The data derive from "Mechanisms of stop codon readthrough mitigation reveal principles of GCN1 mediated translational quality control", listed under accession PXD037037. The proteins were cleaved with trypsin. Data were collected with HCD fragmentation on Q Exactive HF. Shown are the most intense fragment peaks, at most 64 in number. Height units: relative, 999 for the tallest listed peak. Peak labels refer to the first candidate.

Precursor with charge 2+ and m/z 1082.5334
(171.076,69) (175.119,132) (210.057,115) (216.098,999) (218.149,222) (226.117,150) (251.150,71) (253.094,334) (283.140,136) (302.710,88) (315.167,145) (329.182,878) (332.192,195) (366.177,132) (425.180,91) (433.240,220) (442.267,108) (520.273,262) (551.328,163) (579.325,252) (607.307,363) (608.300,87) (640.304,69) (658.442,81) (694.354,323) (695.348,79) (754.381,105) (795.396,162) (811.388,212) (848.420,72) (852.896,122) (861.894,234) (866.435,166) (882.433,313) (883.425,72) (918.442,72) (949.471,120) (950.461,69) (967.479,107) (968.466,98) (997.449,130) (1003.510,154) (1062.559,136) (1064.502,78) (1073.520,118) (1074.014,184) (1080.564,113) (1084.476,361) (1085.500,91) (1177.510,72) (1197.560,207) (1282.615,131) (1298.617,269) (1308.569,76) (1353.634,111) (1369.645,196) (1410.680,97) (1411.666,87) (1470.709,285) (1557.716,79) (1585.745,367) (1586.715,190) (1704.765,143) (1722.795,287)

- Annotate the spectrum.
  218.15: y2
332.19: y3
433.24: y4
520.27: y5
607.31: y6
754.38: y7
811.39: y8
882.43: y9
997.45: y10
1084.48: y11
1197.56: y12
1298.62: y13
1369.65: y14
1470.71: y15
1585.75: y16
1722.80: y17
861.89: y17²⁺
918.44: y18²⁺
216.10: b2
329.18: b3
442.27: b4
579.33: b5
694.35: b6
795.40: b7
866.44: b8
967.48: b9
1080.56: b10
1282.62: b12
1410.68: b14
315.17: y3-NH3
1704.77: y17-H2O
852.90: y17-H2O²⁺
848.42: b8-H2O
949.47: b9-H2O
950.46: b9-NH3
1062.56: b10-H2O
551.33: a5
1073.52: precursor-H2O²⁺
1074.01: precursor-NH3²⁺
251.15: internal LH
253.09: internal HD
366.18: internal LHD
425.18: internal HDTA

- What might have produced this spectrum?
  SQLLHDTATLSDAGFSSTNAK
Assignment confidence: 0.99

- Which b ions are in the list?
  b2, b3, b4, b5, b6, b7, b8, b9, b10, b12 and b14.

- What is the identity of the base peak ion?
  mz=216.098; ion=b2; description=the first 2 residues (SQ), charge 1+

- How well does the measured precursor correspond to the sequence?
  The m/z should be 1082.5295 in theory, so the error is +3.6 ppm.

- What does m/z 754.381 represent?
  The annotation at m/z 754.381 is y7, which stands for the last 7 residues (FSSTNAK), charge 1+.